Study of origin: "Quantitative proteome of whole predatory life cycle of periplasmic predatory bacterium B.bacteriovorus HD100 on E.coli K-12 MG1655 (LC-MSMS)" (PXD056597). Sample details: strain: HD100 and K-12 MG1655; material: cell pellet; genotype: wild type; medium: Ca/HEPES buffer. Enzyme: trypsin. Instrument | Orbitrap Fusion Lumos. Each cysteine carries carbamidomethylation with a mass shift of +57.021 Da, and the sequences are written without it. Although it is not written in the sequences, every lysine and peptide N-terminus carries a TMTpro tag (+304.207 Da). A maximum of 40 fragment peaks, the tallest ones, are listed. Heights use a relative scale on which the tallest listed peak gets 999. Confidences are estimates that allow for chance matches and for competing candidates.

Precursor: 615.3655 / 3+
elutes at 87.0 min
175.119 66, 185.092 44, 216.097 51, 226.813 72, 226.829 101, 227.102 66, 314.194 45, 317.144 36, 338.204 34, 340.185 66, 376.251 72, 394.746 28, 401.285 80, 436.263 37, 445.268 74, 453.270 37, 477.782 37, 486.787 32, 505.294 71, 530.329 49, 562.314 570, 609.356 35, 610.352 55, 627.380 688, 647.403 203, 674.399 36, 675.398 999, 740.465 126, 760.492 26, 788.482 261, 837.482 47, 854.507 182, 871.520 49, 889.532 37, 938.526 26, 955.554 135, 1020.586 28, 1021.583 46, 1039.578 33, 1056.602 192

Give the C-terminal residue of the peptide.
R (arginine).

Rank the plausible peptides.
AEGLITTNLPELLR
Estimated probability: 0.99

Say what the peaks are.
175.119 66 y_1+, 185.092 44 none, 216.097 51 internal TN, 226.813 72 none, 226.829 101 none, 227.102 66 internal PE, 314.194 45 y_5++, 317.144 36 internal TTN, 338.204 34 none, 340.185 66 internal LPE, 376.251 72 b_1+, 394.746 28 none, 401.285 80 y_3+, 436.263 37 none, 445.268 74 none, 453.270 37 internal LPEL, 477.782 37 none, 486.787 32 none, 505.294 71 b_2+, 530.329 49 y_4+, 562.314 570 b_3+, 609.356 35 prec-H2O+++, 610.352 55 y_5-NH3+, 627.380 688 y_5+, 647.403 203 a_4+, 674.399 36 none, 675.398 999 b_4+, 740.465 126 y_6+, 760.492 26 a_5+, 788.482 261 b_5+, 837.482 47 y_7-NH3+, 854.507 182 y_7+, 871.520 49 b_6-H2O+, 889.532 37 b_6+, 938.526 26 y_8-NH3+, 955.554 135 y_8+, 1020.586 28 none, 1021.583 46 none, 1039.578 33 y_9-NH3+, 1056.602 192 y_9+

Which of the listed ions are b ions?
b1, b2, b3, b4, b5 and b6.

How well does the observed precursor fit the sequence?
Expected m/z 615.3653; deviation +0.4 ppm.